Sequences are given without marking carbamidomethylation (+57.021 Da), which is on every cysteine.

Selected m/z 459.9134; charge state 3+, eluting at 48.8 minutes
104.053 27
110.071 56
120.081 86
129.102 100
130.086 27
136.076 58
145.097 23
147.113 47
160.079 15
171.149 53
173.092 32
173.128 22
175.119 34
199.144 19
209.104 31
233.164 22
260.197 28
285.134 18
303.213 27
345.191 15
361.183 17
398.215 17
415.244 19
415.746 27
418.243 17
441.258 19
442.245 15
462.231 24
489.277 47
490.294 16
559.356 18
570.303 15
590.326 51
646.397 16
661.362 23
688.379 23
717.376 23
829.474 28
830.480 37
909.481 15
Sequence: IFHATFATADRK [secure, 99%]
Modified residues: none; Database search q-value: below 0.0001; Protein: Enoyl-CoA hydratase, mitochondrial (DPMN_190724, A0A9D4B6D9); Location: 234-245; Order not fixed by the main ion series: I1-H3
Interpreted peaks: [(129.102, "y1-H2O"), (120.081, "F immonium"), (110.071, "H immonium"), (590.326, "y5"), (147.113, "y1"), (489.277, "y4"), (303.213, "y2"), (130.086, "y1-NH3"), (717.376, "b6"), (661.362, "y6"), (233.164, "a2"), (418.243, "y3"), (398.215, "b3"), (909.481, "y8"), (570.303, "b5")]

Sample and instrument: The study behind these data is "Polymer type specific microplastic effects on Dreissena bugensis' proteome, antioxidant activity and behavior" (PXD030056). This one is from Dreissena rostriformis bugensis. Proteins were subjected to digestion with trypsin. Analysis was carried out on Q Exactive HF-X.